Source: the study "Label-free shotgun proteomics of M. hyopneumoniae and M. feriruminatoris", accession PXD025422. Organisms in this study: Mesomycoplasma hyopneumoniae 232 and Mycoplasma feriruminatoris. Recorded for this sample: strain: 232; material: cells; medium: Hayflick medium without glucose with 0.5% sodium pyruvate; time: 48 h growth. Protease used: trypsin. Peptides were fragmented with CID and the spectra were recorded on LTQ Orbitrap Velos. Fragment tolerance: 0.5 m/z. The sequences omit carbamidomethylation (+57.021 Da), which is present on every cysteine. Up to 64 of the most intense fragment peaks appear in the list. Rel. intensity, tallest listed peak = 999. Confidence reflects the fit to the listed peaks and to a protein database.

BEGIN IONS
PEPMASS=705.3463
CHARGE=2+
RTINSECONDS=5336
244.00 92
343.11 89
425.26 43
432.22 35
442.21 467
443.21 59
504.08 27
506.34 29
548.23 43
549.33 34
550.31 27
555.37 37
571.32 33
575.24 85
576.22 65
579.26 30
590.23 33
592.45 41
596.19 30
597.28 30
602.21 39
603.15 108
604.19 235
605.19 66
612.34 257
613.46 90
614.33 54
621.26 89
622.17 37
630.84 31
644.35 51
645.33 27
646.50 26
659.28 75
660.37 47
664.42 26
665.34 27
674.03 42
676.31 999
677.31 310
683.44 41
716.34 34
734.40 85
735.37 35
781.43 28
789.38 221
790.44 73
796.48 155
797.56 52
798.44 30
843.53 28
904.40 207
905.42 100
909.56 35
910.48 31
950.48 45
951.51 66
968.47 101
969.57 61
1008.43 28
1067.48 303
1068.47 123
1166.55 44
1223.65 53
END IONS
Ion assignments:
b2 244.00
b3 343.11
y4 432.22
b4 506.34
y5 579.26
b5-H2O 603.15
b5-NH3 604.19
b5-NH3 M+1 605.19
y11++ 612.34
b5 621.26
b5 M+1 622.17
y6-NH3 659.28
y6 676.31
y6 M+1 677.31
b6-H2O 716.34
b6 734.40
b6 M+1 735.37
y7 789.38
y7 M+1 790.44
y8 904.40
y8 M+1 905.42
a8 950.48
y9 1067.48
y9 M+1 1068.47
y10 1166.55
y11 1223.65
Match: WGVYDIPFGNNK
Estimated confidence: secure, 99%
Modifications: none; Formula: C67H92N16O18; Mass error: +0.4 ppm; Measured neutral mass: 1408.678 Da; Residues whose order the peaks leave open: G9-K12